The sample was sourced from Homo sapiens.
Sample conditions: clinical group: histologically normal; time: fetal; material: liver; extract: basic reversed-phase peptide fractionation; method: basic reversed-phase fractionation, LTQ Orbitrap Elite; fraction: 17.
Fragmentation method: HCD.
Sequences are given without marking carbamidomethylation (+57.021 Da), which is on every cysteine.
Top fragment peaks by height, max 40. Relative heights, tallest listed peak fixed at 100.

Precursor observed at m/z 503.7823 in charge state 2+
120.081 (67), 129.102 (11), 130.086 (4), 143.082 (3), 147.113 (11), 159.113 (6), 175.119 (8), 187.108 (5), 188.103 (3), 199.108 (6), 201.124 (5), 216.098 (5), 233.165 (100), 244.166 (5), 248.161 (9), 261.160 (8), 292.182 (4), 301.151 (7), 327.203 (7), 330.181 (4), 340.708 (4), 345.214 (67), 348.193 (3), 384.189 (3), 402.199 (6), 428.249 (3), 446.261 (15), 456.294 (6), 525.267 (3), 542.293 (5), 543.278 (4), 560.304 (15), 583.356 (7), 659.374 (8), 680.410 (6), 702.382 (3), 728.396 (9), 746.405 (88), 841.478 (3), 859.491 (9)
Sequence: FISVNTPTK
Assignment confidence: 99%
Molecular formula: C46H75N11O14; Monoisotopic mass: 1005.5495 Da; Error: +0.5 ppm; Share of listed intensity explained: 91%; Protein: UDP-glucose 6-dehydrogenase (UGDH, O60701); Taxon: Homo sapiens
Fragment annotation:
120.081 67 imm(F)
129.102 11 y1-H2O
130.086 4 y1-NH3
143.082 3 ?
147.113 11 y1
159.113 6 int(SV-CO)
175.119 8 ?
187.108 5 int(SV)
188.103 3 int(NT-CO)
199.108 6 int(TP)
201.124 5 int(IS)
216.098 5 int(NT)
233.165 100 a2
244.166 5 ?
248.161 9 y2
261.160 8 b2
292.182 4 ?
301.151 7 int(SVN)
327.203 7 y3-H2O
330.181 4 b3-H2O
340.708 4 ?
345.214 67 y3
348.193 3 b3
384.189 3 ?
402.199 6 int(SVNT)
428.249 3 y4-H2O
446.261 15 y4
456.294 6 ?
525.267 3 ?
542.293 5 y5-H2O
543.278 4 y5-NH3
560.304 15 y5
583.356 7 ?
659.374 8 y6
680.410 6 ?
702.382 3 ?
728.396 9 y7-H2O
746.405 88 y7
841.478 3 y8-H2O
859.491 9 y8